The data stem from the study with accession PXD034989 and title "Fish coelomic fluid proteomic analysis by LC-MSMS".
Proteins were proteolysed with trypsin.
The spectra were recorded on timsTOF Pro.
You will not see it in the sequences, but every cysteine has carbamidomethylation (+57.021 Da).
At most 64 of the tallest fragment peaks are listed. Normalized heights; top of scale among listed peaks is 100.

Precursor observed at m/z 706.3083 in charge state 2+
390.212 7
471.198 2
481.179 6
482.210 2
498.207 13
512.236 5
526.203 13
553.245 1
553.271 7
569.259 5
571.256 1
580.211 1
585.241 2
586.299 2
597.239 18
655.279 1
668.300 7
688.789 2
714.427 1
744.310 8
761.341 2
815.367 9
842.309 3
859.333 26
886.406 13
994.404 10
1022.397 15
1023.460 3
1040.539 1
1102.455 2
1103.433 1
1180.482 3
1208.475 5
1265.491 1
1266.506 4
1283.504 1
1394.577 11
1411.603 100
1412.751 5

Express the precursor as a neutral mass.
By the relation M = (m/z − 1.00728) × 2, M is 1410.602 Da.

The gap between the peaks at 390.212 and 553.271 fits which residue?
The gap is 163.059, which matches tyrosine (Y), residue mass 163.063.

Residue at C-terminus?
Residue: lysine (K).

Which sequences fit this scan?
[Gln->pyro-Glu]-QYNHAFDYWGK
Confidence: 99%

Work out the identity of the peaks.
parent = 1411.603, b7 = 859.333, b5 = 597.239, b8 = 1022.397, b4 = 526.203, y7 = 886.406, a4 = 498.207, a8 = 994.404, y6 = 815.367, b6 = 744.310, y5 = 668.300, y4 = 553.271, y3 = 390.212, y8++ = 512.236, b9 = 1208.475, y9++ = 569.259, b7-NH3 = 842.309, a9 = 1180.482, y8 = 1023.460, int HAFD = 471.198, b5-NH3 = 580.211, b10 = 1265.491